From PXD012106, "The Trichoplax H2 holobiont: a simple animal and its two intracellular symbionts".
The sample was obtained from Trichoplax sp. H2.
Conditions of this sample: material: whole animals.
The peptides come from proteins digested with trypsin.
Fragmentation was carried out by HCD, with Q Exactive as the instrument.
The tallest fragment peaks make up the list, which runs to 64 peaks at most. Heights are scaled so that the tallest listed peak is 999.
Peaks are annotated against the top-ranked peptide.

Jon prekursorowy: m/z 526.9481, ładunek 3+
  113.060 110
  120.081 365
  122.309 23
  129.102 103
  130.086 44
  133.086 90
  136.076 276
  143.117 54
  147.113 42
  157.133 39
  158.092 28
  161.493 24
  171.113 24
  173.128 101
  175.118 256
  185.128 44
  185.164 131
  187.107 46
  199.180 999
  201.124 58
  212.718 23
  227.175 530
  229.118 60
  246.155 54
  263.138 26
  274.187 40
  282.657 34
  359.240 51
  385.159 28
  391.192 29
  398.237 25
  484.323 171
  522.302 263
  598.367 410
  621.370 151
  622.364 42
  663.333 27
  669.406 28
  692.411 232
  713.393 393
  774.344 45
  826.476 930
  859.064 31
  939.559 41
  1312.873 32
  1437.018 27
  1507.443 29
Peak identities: 175.118 y1; 246.155 y2; 359.240 y3; 522.302 y4; 621.370 y5; 692.411 y6; 774.344 b7; 158.092 y1-NH3; 185.164 a2; 136.076 imm(Y)
First choice: VLC(+57.02)QSDAIAVYLAR, 0.99
PTMs: carbamidomethylation on C3 | Precursor error: -0.7 ppm | Observed mass: 1577.822 Da | Order taken from the database: V1-A7
Probable second peptide in the scan: LLLDNPLVR/2 at m/z 526.83, with 227.175 b2; 274.187 y2; 484.323 y4; 598.367 y5; 713.393 y6; 826.476 y7; 939.559 y8